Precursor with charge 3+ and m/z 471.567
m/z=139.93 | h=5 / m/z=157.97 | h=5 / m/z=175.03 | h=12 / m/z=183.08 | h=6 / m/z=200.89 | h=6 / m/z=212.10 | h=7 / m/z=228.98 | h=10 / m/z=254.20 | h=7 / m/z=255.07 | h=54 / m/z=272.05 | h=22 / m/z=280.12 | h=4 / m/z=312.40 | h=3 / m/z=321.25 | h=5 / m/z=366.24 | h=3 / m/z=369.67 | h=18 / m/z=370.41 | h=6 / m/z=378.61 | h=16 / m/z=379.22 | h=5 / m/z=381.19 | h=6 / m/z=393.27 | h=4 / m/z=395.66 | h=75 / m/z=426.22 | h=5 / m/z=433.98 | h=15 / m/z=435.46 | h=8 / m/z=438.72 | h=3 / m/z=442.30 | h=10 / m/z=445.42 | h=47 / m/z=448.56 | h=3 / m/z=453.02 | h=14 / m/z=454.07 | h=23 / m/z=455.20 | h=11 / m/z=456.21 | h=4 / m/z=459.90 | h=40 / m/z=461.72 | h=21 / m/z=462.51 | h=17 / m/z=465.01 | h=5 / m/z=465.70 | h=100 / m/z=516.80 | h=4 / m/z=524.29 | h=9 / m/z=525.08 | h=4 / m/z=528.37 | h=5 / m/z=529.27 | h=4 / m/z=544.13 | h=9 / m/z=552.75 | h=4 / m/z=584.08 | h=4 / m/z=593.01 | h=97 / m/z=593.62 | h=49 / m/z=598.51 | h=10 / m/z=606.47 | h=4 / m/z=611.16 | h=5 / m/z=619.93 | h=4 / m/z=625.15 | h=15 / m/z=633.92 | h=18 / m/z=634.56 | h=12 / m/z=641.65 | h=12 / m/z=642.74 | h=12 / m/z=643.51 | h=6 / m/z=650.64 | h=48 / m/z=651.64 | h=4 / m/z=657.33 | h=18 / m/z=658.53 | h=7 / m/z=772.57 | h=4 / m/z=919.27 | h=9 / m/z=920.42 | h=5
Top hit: LDTTLIDFTDMK
Estimated confidence: 0.75
Ion assignments:
* 465.70 = precursor-H2O³⁺
* 593.01 = y10²⁺
* 650.64 = y11²⁺
* 459.90 = b8²⁺
* 633.92 = b11²⁺
* 657.33 = b6
* 369.67 = y6-H2O²⁺
* 378.61 = y6²⁺
* 228.98 = b2
* 544.13 = b5
* 919.27 = b8
* 435.46 = y7²⁺
* 920.42 = b8 M+1
* 772.57 = b7
* 393.27 = y3

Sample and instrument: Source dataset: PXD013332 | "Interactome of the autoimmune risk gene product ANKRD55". Organism of origin: Homo sapiens. The sample: strain: HEK293; material: cells; genotype: overexpression of FLAG-ANKRD55 isoform 001; extract: total protein extract, FLAG immunoprecipitate; method: nanoLC-MS/MS, LTQ Orbitrap XL, DDA CID. The protease used was trypsin. MS2 fragmentation method: CID. Fragment m/z values are accurate only to about 0.5.